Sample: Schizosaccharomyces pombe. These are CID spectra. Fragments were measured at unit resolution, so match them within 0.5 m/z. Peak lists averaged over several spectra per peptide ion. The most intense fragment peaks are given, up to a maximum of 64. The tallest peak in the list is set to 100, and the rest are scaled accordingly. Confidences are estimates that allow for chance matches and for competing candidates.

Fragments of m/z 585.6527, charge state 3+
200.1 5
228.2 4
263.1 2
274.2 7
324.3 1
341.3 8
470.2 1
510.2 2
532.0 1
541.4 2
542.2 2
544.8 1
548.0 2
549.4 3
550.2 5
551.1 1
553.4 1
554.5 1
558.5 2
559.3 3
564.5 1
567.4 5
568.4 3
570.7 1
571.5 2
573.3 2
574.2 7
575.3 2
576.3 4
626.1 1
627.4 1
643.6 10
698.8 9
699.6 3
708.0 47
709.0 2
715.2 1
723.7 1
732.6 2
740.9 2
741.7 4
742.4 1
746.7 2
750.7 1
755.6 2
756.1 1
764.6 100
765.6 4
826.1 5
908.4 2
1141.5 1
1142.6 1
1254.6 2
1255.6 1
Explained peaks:
y2	274.2
y9^2+	549.4
y11^2+	643.6
y12^2+	708.0
y13^2+	764.6
y14^3+	548.0
b2	228.2
b3	341.3
b13^2+	741.7
y12-H2O^2+	698.8
a2	200.1
Candidates: {"NLIETSPHITFLDVR": "almost certain"}
PTMs: none
Molecular formula: C79H127N21O24
Calculated monoisotopic mass: 1753.9363 Da
Bonds covered: 6 of 14
Source protein: Adenylyltransferase and sulfurtransferase uba4 (uba4, Q09810)
Residues: 309-323
Species: Schizosaccharomyces pombe